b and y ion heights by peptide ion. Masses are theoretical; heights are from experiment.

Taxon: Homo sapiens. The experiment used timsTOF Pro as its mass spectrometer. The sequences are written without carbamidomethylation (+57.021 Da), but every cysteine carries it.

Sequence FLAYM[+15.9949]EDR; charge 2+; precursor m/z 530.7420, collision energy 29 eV
290.146 100 y2
332.197 49 b3
566.224 63 y4
729.287 44 y5
800.324 32 y6
913.408 35 y7

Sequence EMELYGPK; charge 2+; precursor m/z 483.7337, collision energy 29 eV
244.166 62 y2
301.187 100 y3
464.250 75 y4
577.334 83 y5
706.377 97 y6
837.417 38 y7

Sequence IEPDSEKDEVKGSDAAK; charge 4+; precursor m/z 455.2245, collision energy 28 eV
404.214 30 y4
491.246 38 y5
510.254 78 y10++
548.267 100 y6
676.362 53 y7
775.431 28 y8
904.473 25 y9
1019.500 17 y10

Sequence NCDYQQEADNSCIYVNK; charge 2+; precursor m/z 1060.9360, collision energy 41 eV
261.156 100 y2
275.081 52 b2
360.224 42 y3
390.108 37 b3
523.287 78 y4
553.171 27 b4
636.372 32 y5
681.230 48 b5
796.402 36 y6
809.288 60 b6
883.434 13 y7
938.331 67 b7
997.477 46 y8
1009.368 19 b8
1112.504 28 y9
1124.395 31 b9
1183.541 15 y10
1312.584 15 y11
1325.470 13 b11
1568.701 13 y13
1598.585 23 b13

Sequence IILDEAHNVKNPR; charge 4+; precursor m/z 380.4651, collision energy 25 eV
257.658 68 y4++
272.172 50 y2
364.214 70 y6++
386.215 37 y3
432.744 44 y7++
468.262 48 y8++
514.310 55 y4
532.783 65 y9++
590.297 72 y10++
613.378 100 y5
624.341 56 b11++
646.839 69 y11++
727.421 59 y6
864.480 65 y7
935.517 17 y8
1064.560 12 y9